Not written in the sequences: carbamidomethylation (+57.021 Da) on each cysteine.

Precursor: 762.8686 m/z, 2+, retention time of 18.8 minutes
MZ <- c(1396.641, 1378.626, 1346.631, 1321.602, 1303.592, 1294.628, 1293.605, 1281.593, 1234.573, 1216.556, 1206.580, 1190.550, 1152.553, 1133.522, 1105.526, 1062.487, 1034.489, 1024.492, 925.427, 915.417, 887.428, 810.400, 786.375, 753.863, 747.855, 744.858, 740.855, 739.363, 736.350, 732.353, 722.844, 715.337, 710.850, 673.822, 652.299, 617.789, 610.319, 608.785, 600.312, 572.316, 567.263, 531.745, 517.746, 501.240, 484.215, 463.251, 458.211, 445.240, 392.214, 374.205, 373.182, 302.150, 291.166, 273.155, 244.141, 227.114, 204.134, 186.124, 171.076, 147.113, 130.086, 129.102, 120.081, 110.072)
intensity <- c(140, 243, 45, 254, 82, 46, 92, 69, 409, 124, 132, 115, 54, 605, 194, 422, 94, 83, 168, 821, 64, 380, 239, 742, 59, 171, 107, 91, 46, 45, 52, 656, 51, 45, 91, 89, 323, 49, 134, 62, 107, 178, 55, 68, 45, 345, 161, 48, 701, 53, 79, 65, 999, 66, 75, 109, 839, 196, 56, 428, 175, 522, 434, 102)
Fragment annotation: [(147.113, "y1 +K"), (204.134, "y2 +G"), (291.166, "y3 +S"), (392.214, "y4 +T"), (463.251, "y5 +A"), (610.319, "y6 +F"), (739.363, "y7 +E"), (810.400, "y8 +A"), (925.427, "y9 +D"), (1024.492, "y10 +V"), (1152.553, "y11 +Q"), (1281.593, "y12 +E"), (244.141, "b2 +SR"), (373.182, "b3 +E"), (501.240, "b4 +Q"), (600.312, "b5 +V"), (715.337, "b6 +D"), (786.375, "b7 +A"), (915.417, "b8 +E"), (458.211, "b8(2+)"), (1062.487, "b9 +F"), (531.745, "b9(2+)"), (1133.522, "b10 +A"), (567.263, "b10(2+)"), (1234.573, "b11 +T"), (617.789, "b11(2+)"), (1321.602, "b12 +S"), (1378.626, "b13 +G"), (129.102, "y1-H2O"), (130.086, "y1-NH3"), (186.124, "y2-H2O"), (273.155, "y3-H2O"), (374.205, "y4-H2O"), (445.240, "y5-H2O"), (227.114, "b2-NH3"), (484.215, "b4-NH3"), (1216.556, "b11-H2O"), (608.785, "b11-H2O(2+)"), (1303.592, "b12-H2O"), (652.299, "b12-H2O(2+)"), (572.316, "a5"), (887.428, "a8"), (1034.489, "a9"), (1105.526, "a10"), (1206.580, "a11"), (1293.605, "a12"), (753.863, "parent-H2O(2+)"), (120.081, "immonium F"), (1294.628, "a12 M+1")]
Leading candidate: SREQVDAEFATSGK, probability 99%
Modifications: none; Chemical formula: C63H101N19O25; Monoisotopic mass: 1523.7216 Da; Error: +0.7 ppm; Share of listed intensity explained: 92%; Backbone bonds with an ion: 12 of 13; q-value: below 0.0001; Protein match: Glucose-6-phosphate isomerase (pgi, Q7MZB4); Location: 436-449; Organism: Photorhabdus laumondii; Measured neutral mass: 1523.723 Da; Order taken from the database: S1-R2

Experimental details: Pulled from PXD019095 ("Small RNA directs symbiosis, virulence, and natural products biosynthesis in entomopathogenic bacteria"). The sample analysed here came from Photorhabdus laumondii. The digest was prepared with trypsin. Measured on Q Exactive.